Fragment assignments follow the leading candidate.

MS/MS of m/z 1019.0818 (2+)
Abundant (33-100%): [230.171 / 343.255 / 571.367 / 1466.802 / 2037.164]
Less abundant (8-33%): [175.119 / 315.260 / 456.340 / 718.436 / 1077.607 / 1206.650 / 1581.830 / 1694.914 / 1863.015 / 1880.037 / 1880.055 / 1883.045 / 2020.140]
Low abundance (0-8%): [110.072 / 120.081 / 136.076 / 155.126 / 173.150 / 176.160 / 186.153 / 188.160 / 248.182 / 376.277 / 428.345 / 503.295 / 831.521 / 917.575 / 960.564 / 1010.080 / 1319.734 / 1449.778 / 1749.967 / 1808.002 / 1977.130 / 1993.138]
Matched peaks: [(175.119, "y1 +R"), (503.295, "y4 +TNL"), (917.575, "y6 +GK[TMT6plex]"), (1077.607, "y7 +C[Carbamidomethyl]"), (1206.650, "y8 +E"), (1319.734, "y9 +L"), (1466.802, "y10 +F"), (1581.830, "y11 +D"), (1694.914, "y12 +I"), (343.255, "b1 +[TMT6plex]-L"), (456.340, "b2 +I"), (571.367, "b3 +D"), (718.436, "b4 +F"), (831.521, "b5 +L"), (960.564, "b6 +E"), (1749.967, "b11"), (1449.778, "y10-NH3"), (315.260, "a1"), (428.345, "a2"), (1010.080, "prec-H2O^2"), (2037.164, "prec"), (120.081, "F immonium"), (230.171, "whole tag")]
Possible peptides:
* [TMT6plex]-LIDFLEC[Carbamidomethyl]GK[TMT6plex]TNLR 0.99
Elemental formula: C85[13C]8H155N21[15N]2O25S
Intensity explained: 78%
Bonds covered: 10 of 12
Protein: Probable ATP-dependent RNA helicase DDX5 (DDX5, P17844)
Neutral mass: 2036.149 Da

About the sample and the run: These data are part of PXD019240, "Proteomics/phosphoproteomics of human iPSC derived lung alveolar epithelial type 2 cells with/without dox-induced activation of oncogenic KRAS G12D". The sample was obtained from Homo sapiens. Sample details: strain: iPSC line with NKX2-1 GFP and SFTPC tdTomato reporters; material: iPSC-derived alveolar epithelial type 2 cells; genotype: doxycycline-inducible KRAS G12D in AAVS1; extract: whole proteome; tmt mix: doxycycline vs vehicle. The digestion used trypsin. Source instrument: Q Exactive HF-X. Charge deconvolution was applied to those fragments whose charge was readable.